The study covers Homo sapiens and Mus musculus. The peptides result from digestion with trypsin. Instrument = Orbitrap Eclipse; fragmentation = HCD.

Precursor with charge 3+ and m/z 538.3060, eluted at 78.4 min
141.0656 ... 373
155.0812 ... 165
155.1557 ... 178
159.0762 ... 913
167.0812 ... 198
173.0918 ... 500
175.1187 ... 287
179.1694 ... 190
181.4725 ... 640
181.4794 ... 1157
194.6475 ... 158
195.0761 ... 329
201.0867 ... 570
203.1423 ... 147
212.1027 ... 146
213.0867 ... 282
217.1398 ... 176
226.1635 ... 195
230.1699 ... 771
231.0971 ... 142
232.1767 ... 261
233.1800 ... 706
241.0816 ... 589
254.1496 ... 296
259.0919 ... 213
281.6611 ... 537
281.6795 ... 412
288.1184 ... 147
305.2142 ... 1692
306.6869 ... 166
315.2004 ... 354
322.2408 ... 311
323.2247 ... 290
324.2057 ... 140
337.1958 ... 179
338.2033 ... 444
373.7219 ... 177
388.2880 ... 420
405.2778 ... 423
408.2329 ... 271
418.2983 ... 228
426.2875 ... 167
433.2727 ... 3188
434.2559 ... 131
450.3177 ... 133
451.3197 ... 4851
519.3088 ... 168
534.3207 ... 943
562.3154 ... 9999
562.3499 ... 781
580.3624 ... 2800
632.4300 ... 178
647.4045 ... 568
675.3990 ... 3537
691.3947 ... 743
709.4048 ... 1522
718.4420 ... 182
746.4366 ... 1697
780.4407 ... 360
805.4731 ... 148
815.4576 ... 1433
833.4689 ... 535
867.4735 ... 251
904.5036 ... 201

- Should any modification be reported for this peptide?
  Yes, the peptide has a TMTpro tag on the N-terminus and a TMTpro tag on K9.

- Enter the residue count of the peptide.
  Residues: 9.

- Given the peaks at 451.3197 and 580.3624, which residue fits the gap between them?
  Delta = 129.0427; match: glutamate (E) (residue mass 129.0426).

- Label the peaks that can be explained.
  y1 +K(tmtpro) 451.3197, y1(2+) 226.1635, y2 +E 580.3624, y3 +E 709.4048, y4 +A 780.4407, y5 +S 867.4735, b1 +(tmtpro)-Q 433.2727, b2 +E 562.3154, b3 +L 675.3990, b4 +A 746.4366, b5 +S 833.4689, b6 +A 904.5036, y2-18 562.3499, y2-18(2+) 281.6795, y3-18 691.3947, b5-18 815.4576, a1 405.2778, a2 534.3207, a3 647.4045, a4 718.4420, a5 805.4731, int AS-18 141.0656, int AS 159.0762, int AE-28 173.0918, int AE 201.0867, int EE-28 231.0971, int EE-18 241.0816, int EE 259.0919, int SAE 288.1184, whole tag 305.2142

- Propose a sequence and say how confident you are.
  {"(tmtpro)-QELASAEEK(tmtpro)": "99%"}

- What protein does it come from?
  Transmembrane and coiled-coil domain protein 3 (Tmcc3, Q8R310, Mus musculus), residues 356 to 364.

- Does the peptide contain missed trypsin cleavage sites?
  Missed sites: 0.